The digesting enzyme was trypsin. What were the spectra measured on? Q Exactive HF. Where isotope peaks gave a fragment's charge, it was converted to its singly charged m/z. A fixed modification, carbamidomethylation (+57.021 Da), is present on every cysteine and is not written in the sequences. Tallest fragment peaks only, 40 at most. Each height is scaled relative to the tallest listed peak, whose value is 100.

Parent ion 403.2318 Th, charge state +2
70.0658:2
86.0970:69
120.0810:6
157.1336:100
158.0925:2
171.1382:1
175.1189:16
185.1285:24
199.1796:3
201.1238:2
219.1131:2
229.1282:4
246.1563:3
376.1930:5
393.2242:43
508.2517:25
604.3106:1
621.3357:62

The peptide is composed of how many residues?
It has 7 residues.

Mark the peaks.
y1 +R at 175.12; y2 +A at 246.16; y3 +F at 393.22; y4 +D at 508.25; y5 +L at 621.34; b2 +AI at 185.13; y1-NH3 at 158.09; y2-NH3 at 229.13; y5-NH3 at 604.31; a2 at 157.13; FA internal at 219.11; imm. L/I at 86.10; imm. F at 120.08

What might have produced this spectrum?
AILDFAR [near certain, 98%]

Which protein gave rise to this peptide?
Glutamate pyruvate transaminase (VDGE_05538, A0A444RXH1), residues 324 to 330; number of other genes with the same peptide: 1.

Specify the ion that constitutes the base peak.
m/z 157.1336 is a2: the first 2 residues (AI), charge 1+, minus CO.

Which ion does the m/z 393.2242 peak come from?
The identity of the m/z 393.2242 peak is y3: the last 3 residues (FAR), charge 1+.

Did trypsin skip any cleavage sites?
Zero missed sites.